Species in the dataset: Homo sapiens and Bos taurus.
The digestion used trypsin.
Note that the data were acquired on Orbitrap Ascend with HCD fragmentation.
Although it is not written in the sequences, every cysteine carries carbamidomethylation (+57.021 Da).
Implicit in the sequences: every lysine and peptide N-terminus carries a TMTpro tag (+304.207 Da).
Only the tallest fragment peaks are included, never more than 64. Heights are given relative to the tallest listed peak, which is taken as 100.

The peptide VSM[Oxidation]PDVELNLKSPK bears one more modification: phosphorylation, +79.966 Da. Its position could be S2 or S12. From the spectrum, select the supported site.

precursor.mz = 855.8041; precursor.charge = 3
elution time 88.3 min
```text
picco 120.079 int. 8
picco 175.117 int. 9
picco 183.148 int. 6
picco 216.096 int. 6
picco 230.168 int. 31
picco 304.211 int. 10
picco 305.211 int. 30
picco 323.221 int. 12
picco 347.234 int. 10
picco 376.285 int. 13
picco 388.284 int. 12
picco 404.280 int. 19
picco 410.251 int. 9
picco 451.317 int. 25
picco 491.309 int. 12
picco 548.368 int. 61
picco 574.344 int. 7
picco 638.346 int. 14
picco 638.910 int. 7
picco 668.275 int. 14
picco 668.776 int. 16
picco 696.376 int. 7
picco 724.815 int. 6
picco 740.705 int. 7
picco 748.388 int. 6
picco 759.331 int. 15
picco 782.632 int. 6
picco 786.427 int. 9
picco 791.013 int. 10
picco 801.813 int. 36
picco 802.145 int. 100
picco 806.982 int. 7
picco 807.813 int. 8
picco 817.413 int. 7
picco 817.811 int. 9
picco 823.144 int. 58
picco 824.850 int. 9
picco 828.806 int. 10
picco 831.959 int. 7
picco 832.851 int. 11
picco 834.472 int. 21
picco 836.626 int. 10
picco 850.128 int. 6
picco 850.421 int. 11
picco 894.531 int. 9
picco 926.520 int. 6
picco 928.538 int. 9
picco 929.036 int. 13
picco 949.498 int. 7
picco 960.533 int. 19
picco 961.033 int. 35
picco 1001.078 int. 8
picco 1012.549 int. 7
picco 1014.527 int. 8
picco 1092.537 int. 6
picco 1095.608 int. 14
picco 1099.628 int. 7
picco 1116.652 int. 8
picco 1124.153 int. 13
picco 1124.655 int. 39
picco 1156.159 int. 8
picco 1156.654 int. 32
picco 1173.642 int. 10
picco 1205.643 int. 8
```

Localization to S12 is in line with b2 at 491.309, b3 at 638.346 and b5 at 850.421; localization to S2 is not. The modification is assigned to S12: VSM[Oxidation]PDVELNLKS[Phospho]PK.

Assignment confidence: firm
Fragment annotation:
m/z 305.211: tag ion
m/z 376.285: a1
m/z 404.280: b1
m/z 451.317: y1
m/z 491.309: b2
m/z 548.368: y2
m/z 574.344: b3-CH4SO
m/z 638.346: b3
m/z 638.910: y6-H3PO4^2
m/z 786.427: b5-CH4SO
m/z 823.144: prec-H3PO4^3
m/z 834.472: prec-CH4SO^3
m/z 850.128: prec-NH3^3
m/z 850.421: b5
m/z 949.498: b6
m/z 960.533: b12-H3PO4^2
m/z 961.033: b12-H3PO4^2 iso1